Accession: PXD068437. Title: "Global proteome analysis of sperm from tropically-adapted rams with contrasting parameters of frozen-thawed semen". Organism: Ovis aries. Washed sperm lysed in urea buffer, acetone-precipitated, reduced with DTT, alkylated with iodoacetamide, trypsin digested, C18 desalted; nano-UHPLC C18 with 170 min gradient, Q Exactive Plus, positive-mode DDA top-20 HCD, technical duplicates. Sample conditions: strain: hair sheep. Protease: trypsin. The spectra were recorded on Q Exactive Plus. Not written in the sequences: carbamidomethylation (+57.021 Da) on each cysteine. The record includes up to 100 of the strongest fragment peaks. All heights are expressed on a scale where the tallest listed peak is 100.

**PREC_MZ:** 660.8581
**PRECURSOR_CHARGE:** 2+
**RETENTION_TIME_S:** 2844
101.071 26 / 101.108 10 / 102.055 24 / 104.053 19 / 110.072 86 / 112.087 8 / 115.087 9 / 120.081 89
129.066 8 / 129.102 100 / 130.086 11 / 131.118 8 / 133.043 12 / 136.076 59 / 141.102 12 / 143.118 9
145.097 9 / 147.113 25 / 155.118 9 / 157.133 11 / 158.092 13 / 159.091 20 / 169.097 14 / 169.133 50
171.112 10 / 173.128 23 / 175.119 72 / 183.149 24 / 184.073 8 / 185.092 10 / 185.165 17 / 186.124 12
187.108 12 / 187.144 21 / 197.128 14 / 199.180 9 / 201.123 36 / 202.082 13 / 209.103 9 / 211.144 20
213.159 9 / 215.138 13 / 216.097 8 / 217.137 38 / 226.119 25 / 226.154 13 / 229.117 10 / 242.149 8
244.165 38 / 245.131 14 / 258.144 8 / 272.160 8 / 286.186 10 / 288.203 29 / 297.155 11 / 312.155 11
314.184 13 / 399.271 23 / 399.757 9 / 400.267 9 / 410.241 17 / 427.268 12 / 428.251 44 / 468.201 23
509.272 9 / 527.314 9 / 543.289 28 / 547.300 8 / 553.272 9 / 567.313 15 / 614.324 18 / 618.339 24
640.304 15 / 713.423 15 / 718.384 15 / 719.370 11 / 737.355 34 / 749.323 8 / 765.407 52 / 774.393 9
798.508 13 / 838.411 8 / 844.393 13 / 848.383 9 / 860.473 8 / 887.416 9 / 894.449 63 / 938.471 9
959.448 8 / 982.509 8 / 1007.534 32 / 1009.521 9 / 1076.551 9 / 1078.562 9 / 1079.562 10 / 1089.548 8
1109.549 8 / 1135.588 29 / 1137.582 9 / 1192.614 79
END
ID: KGGAIEFAQLMR
Chance of being right: 99%
Mods: none
Molecular formula: C58H97N17O16S
Share of listed intensity explained: 36%
Bond coverage: 9 of 11
Interpreted peaks:
immonium Q 101.071
a1 101.108
immonium E 102.055
immonium M 104.053
immonium R-NH3 112.087
immonium F 120.081
y1-NH3 158.092
b2-NH3 169.097
y1 175.119
b2 186.124
b3-NH3 226.119
int(GAI) 242.149
a4 286.186
b4-NH3 297.155
b4 314.184
a5 399.271
b5-NH3 410.241
b5 427.268
y4 547.300
y5 618.339
y6 765.407
y7 894.449
y8 1007.534
y9 1078.562
y9 13C 1079.562
y10 1135.588
y11 1192.614